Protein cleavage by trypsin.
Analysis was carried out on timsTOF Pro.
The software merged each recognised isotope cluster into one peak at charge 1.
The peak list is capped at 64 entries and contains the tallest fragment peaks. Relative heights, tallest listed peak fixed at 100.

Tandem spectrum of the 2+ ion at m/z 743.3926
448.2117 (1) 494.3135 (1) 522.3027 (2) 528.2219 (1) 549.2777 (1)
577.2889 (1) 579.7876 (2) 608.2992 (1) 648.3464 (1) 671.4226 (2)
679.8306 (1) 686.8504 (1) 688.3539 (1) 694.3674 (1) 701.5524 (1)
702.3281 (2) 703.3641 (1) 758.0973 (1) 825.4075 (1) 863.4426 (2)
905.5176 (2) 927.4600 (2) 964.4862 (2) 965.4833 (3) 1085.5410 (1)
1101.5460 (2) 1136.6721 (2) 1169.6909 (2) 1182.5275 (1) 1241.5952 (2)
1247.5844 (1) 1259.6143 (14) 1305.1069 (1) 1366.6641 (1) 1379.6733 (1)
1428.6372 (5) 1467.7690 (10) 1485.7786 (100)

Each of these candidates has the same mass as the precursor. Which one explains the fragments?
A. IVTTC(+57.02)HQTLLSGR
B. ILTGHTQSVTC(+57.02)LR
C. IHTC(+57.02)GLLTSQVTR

B
Matches among the b and y ions: 1 for A, 9 for B and 1 for C.

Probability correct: 0.99
Interpreted peaks:
  1485.7786 prec+
  1259.6143 y11+
  579.7876 y10++
  1101.5460 y9+
  863.4426 y7+
  1241.5952 y11-H2O+
  522.3027 b5+
  964.4862 y8+
  686.8504 y12++
  648.3464 y5+
  549.2777 y4+